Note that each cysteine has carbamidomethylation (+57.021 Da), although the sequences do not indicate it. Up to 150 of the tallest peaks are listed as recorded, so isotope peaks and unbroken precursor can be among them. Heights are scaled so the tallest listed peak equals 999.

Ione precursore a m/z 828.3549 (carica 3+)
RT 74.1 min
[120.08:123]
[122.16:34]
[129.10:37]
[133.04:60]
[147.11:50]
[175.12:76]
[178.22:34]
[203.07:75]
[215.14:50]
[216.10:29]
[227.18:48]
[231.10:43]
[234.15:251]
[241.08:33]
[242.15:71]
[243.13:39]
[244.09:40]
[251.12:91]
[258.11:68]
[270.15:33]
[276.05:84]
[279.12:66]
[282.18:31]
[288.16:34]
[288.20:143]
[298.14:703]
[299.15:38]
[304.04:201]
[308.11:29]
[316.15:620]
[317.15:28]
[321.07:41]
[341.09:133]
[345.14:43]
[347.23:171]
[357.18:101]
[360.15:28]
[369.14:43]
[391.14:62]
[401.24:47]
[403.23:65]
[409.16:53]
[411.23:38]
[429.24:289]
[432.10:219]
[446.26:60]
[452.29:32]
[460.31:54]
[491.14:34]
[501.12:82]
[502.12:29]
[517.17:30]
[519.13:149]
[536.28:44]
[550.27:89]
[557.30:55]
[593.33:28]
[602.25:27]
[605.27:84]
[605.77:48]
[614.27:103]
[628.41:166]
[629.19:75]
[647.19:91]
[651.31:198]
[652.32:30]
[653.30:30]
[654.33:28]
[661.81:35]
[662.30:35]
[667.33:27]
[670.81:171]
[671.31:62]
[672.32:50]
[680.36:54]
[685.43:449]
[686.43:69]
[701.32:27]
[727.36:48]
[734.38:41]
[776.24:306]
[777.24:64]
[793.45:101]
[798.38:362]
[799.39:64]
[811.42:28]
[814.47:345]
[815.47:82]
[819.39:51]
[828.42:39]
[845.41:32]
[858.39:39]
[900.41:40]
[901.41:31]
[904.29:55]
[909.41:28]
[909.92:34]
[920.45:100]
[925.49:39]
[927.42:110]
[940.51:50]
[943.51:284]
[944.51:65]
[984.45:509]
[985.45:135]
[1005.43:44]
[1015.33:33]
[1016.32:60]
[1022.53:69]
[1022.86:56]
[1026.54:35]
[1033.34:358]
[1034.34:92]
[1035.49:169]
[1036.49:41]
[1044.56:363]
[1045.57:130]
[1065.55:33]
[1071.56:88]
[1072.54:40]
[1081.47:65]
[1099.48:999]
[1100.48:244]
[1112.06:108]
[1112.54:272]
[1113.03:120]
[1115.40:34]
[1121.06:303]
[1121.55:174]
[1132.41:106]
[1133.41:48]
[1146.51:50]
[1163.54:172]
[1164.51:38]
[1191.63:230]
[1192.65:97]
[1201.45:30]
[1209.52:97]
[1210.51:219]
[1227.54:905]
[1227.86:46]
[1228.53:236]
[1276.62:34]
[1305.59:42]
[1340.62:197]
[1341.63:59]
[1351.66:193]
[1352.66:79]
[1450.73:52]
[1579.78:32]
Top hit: CCQ(-17.03)SQEQEVCFTEEGPALISK (more likely than not, 75%)
Explained peaks: 147.11 is y1 | 234.15 is y2 | 347.23 is y3 | 460.31 is y4 | 628.41 is y6 | 685.43 is y7 | 814.47 is y8 | 943.51 is y9 | 1044.56 is y10 | 1191.63 is y11 | 1351.66 is y12 | 1450.73 is y13 | 1579.78 is y14 | 321.07 is b2 | 432.10 is b3 | 519.13 is b4 | 647.19 is b5 | 776.24 is b6 | 904.29 is b7 | 1033.34 is b8 | 1132.41 is b9 | 129.10 is y1-H2O | 925.49 is y9-H2O | 667.33 is y12-H2O 2+ | 845.41 is y15-H2O 2+ | 501.12 is b4-H2O | 629.19 is b5-H2O | 1015.33 is b8-H2O | 1016.32 is b8-NH3 | 133.04 is a1 | 491.14 is a4 | 345.14 is internal SQE | 357.18 is internal QEV | 391.14 is internal CFT-H2O | 409.16 is internal CFT | 120.08 is F immonium | 686.43 is y7 isotope | 777.24 is b6 isotope | 815.47 is y8 isotope | 944.51 is y9 isotope | 1034.34 is b8 isotope | 1045.57 is y10 isotope | 1133.41 is b9 isotope | 1352.66 is y12 isotope

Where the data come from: Protease: trypsin. How were the spectra acquired? On Orbitrap Fusion Lumos, using HCD.